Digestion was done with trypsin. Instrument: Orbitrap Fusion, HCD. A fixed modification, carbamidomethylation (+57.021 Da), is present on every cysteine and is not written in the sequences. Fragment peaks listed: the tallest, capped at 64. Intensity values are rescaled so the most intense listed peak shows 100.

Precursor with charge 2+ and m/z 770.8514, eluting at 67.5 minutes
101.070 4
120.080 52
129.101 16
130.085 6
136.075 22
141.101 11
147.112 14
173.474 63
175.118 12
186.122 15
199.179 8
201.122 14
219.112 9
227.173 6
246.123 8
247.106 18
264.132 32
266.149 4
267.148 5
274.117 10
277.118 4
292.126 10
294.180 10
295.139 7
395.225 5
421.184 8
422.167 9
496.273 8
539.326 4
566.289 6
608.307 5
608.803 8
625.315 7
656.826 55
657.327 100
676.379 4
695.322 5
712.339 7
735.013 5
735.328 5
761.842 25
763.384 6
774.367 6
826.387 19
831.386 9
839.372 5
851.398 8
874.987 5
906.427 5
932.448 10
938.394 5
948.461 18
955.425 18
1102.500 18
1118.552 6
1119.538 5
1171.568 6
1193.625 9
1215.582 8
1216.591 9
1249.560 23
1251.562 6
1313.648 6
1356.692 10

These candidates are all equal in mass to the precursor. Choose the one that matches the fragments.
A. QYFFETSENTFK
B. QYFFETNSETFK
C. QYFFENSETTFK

C fits best.

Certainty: confident
Peak annotations:
101.070 → a_1
120.080 → imm(F)
129.101 → y_1-H2O
130.085 → y_1-NH3
136.075 → imm(Y)
147.112 → y_1
264.132 → a_2
274.117 → b_2-H2O
292.126 → b_2
294.180 → y_2
395.225 → y_3
421.184 → b_3-H2O
422.167 → b_3-NH3
496.273 → y_4
625.315 → y_5
695.322 → y_6-NH3
712.339 → y_6
761.842 → parent-H2O++
826.387 → y_7
938.394 → y_8-NH3
955.425 → y_8
1102.500 → y_9
1249.560 → y_10